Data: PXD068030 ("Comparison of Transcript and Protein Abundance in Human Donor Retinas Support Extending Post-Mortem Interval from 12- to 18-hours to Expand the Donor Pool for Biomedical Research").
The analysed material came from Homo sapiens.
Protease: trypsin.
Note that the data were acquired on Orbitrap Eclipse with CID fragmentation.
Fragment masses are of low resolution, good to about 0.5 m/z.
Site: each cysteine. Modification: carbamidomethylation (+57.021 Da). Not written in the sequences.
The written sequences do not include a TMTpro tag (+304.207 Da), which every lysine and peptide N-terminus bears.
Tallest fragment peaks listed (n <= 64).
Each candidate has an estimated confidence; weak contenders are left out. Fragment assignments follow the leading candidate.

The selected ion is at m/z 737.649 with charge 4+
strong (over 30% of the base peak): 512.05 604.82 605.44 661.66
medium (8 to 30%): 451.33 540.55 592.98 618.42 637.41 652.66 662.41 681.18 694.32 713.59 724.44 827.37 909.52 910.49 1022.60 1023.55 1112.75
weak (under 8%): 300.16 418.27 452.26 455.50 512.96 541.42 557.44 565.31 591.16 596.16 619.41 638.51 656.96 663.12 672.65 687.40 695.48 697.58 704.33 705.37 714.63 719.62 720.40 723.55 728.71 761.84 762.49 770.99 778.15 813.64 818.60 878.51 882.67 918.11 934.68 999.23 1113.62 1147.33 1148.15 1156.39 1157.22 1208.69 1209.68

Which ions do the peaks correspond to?
b1: 418.27
y1: 451.33
y1+i: 452.26
b2: 565.31
b7²⁺: 592.98
y2: 637.41
y2+i: 638.51
y8²⁺: 661.66
b3: 694.32
b3+i: 695.48
y9²⁺: 697.58
b9²⁺: 713.59
y3: 724.44
y10²⁺: 761.84
b10²⁺: 778.15
b11²⁺: 813.64
y11²⁺: 818.60
y12²⁺: 882.67
y13²⁺: 918.11
b14²⁺: 999.23
b16²⁺: 1112.75

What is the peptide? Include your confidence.
  LFEYQQAQLEAEIENLSWK [0.99]

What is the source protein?
E3 ubiquitin-protein ligase ARIH2 (ARIH2, O95376), residues 442 to 460.